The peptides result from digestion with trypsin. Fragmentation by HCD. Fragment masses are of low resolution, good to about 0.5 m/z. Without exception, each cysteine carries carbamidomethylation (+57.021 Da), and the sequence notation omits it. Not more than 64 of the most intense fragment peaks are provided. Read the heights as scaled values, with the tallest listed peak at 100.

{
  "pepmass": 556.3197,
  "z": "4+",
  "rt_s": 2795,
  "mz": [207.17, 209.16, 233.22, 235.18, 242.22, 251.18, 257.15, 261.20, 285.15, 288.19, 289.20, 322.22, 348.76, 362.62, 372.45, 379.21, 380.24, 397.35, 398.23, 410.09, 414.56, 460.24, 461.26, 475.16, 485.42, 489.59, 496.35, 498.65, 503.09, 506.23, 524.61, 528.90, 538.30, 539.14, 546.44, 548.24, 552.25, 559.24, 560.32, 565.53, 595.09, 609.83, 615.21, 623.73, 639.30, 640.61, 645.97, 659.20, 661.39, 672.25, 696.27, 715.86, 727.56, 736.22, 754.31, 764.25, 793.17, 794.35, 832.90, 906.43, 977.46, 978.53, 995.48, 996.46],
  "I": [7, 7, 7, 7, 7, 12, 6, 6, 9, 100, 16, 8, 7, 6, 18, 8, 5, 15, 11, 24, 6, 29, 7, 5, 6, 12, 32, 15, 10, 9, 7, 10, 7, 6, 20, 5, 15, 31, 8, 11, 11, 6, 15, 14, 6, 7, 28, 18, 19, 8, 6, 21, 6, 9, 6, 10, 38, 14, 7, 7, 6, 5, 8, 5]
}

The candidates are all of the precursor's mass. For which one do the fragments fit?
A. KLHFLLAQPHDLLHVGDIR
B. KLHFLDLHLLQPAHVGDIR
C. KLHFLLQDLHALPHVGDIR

Option: C; peptide: KLHFLLQDLHALPHVGDIR. b and y ions matched in the spectrum: 18 for A, 20 for B and 30 for C.

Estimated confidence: 99%
Peak identities: 242.22 is b2, 288.19 is y2, 348.76 is y6++, 372.45 is y10+++, 379.21 is b3, 397.35 is y7++, 410.09 is y11+++ or b10-H2O+++, 460.24 is y4, 461.26 is y4 M+1, 489.59 is y9++, 528.90 is y14+++, 559.24 is y5, 560.32 is y5 M+1, 623.73 is b10++, 639.30 is b5, 645.97 is b17+++, 659.20 is b11++, 672.25 is y12++, 696.27 is y6, 715.86 is b12++, 736.22 is y13++, 764.25 is b13++, 906.43 is y8, 995.48 is b8, 996.46 is b8 M+1